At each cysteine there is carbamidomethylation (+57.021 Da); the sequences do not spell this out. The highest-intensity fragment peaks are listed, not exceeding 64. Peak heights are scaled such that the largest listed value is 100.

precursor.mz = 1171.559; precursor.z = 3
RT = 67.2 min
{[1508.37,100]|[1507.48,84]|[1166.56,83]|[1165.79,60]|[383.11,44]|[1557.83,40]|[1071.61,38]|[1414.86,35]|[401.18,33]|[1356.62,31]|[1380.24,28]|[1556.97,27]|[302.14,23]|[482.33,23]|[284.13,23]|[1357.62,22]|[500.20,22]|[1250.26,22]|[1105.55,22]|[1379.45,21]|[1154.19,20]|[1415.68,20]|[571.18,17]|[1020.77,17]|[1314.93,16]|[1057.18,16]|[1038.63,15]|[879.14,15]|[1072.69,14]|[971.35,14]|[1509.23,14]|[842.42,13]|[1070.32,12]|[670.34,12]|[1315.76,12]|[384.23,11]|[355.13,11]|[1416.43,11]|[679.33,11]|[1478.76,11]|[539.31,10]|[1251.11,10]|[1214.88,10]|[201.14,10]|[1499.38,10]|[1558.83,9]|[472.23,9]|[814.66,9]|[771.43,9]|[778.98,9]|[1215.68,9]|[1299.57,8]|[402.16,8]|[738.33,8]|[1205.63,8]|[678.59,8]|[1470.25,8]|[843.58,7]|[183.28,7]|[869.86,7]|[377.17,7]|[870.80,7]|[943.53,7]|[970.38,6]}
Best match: EATVVGQAEEATVDRAEEATVGQAEEATVGHTEK (prob. 0.99)
Formula: C144H234N42O60
Calculated monoisotopic mass: 3511.6550 Da
Intensity explained: 60%
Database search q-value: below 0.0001
Source protein: A-kinase anchor protein 5 (Akap5, D3YVF0)
Taxon: Mus musculus
Residues whose order the peaks leave open: E1-A2, T12-D14, R15-V21, Q23-E25, G30-H31, T32-K34
Assigned peaks: 183.28 (b2-H2O); 201.14 (b2); 284.13 (b3-H2O); 302.14 (b3); 377.17 (y3); 383.11 (b4-H2O); 384.23 (b4-H2O M+1); 401.18 (b4); 402.16 (b4 M+1); 472.23 (a5); 482.33 (b5-H2O); 500.20 (b5); 539.31 (b6-H2O); 571.18 (y5); 670.34 (y6); 738.33 (b8-H2O); 771.43 (y7); 778.98 (b15++ or y15++); 814.66 (b16++ or y16++); 842.42 (y8); 843.58 (y8 M+1); 879.14 (y17++ or b17++); 971.35 (y9); 1057.18 (y20++); 1071.61 (y31+++); 1165.79 (p-H2O+++); 1205.63 (y23-H2O++); 1214.88 (y23++); 1250.26 (y24++); 1299.57 (y12); 1314.93 (y25++); 1356.62 (y13); 1357.62 (y13 M+1); 1379.45 (y26++); 1414.86 (y27++); 1478.76 (y28++); 1507.48 (y29++); 1556.97 (y30++ or y15)

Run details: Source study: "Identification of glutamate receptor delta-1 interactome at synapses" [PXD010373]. The sample comes from Mus musculus. The sample: strain: Swiss; material: brain synaptic membrane fraction; time: postnatal day 15; extract: immunoprecipitation, on-bead tryptic digest. The protease here was trypsin. Data were collected with HCD fragmentation on Orbitrap Fusion Lumos. The fragment scans are low resolution (about ±0.5 m/z).